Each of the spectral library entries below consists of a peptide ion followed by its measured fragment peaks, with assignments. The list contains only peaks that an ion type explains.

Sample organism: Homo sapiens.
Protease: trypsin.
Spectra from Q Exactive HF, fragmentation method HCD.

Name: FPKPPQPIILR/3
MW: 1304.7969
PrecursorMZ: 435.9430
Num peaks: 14
101.072 64 imm. Q
120.082 999 imm. F
175.120 214 y1
217.135 117 a2
245.129 58 b2
306.219 47 y5²⁺
323.174 56 internal PPQ
345.226 35 a3
401.291 111 y3
467.299 210 y8²⁺
470.276 36 b4
611.427 401 y5
836.549 37 y7
933.602 50 y8
Posterior probability: 99%

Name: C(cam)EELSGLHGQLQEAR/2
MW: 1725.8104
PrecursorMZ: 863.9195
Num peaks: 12
158.094 318 y1-NH3
175.120 950 y1
246.157 322 y2
290.083 457 b2
419.120 698 b3
598.304 326 y11²⁺
801.423 999 y7
921.463 497 y8-NH3
938.483 990 y8
1108.588 482 y10
1195.631 636 y11
1352.615 392 b12
Posterior probability: 99%

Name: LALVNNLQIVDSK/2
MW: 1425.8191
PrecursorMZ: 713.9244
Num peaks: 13
101.072 542 imm. Q
129.102 891 y1-H2O
130.087 469 y1-NH3
147.114 912 y1
157.134 392 a2
185.129 999 b2
234.147 409 y2
298.215 551 b3
349.170 325 y3
448.241 395 y4
561.329 331 y5
1030.546 738 y9
1129.621 401 y10
Posterior probability: 99%

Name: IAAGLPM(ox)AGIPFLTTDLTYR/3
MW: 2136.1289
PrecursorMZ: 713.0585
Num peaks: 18
157.134 155 a2
175.120 391 y1
185.129 224 b2
313.190 225 b4
316.137 213 internal PM(ox)A
439.235 149 y3
486.239 401 internal PM(ox)AGI
552.319 350 y4
667.343 306 y5
670.362 158 b7
768.392 441 y6
798.419 333 b9
799.409 185 y14-NH3²⁺
869.443 916 y7
911.503 354 b10
982.525 537 y8
1129.606 268 y9
1226.655 999 y10
Posterior probability: 99%